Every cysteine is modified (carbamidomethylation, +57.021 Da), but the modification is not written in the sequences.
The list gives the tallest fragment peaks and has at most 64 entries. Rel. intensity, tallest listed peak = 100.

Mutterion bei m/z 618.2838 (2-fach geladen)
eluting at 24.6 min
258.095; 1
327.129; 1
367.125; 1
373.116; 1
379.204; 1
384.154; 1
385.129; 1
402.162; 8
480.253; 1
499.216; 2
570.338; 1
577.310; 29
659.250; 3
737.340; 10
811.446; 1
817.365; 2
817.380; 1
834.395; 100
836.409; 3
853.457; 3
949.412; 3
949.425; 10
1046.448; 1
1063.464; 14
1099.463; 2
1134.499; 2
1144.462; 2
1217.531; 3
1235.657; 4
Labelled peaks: internal NDP 327.129; internal DPC 373.116; y3 379.204; b4-H2O 384.154; b4 402.162; y4 480.253; b5 499.216; y5 577.310; b6 659.250; y6 737.340; y7-NH3 817.365; y7 834.395; y8 949.425; y9-NH3 1046.448; y9 1063.464; y10 1134.499
Candidate sequences:
1. TANDPCPTGFR [almost certain]
Mods: only the fixed ones
Molecular formula: C51H78N16O18S
Matched intensity: 88%
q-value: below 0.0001
Observed mass: 1234.553 Da
Order not shown by the fragments: G9-R11

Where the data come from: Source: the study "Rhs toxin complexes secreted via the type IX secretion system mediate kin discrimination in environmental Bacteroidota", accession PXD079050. The sample analysed here came from Chryseobacterium nematophagum. Experimental condition: material: culture supernatant (secreted proteins); genotype: wild type; time: overnight culture; extract: TCA precipitation. Proteins were proteolysed with trypsin. MS/MS acquired on timsTOF HT.